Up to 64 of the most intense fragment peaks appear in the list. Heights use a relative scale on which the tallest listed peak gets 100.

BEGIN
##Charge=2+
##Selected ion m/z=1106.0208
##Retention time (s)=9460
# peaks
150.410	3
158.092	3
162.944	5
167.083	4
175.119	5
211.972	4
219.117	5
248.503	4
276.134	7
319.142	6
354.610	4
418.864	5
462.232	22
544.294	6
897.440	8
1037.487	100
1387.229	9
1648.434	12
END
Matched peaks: 175.119 is y1; 462.232 is y4; 1037.487 is y9; 219.117 is b2; 276.134 is b3; 158.092 is y1-NH3; 319.142 is internal-GFN
Likeliest peptide: AFGFNVIFYDPYLSDGTER
Match probability: 0.90
Theoretical neutral mass: 2210.0320 Da; Error: -2.3 ppm; Intensity explained: 70%; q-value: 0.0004; Observed mass: 2210.027 Da; Stretches of unproven order: A1-F2, F4-D10, P11-D15, G16-E18

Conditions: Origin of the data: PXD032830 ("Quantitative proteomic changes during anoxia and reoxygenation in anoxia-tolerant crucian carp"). Peptides were produced with trypsin as the protease. The spectra were recorded on Q Exactive.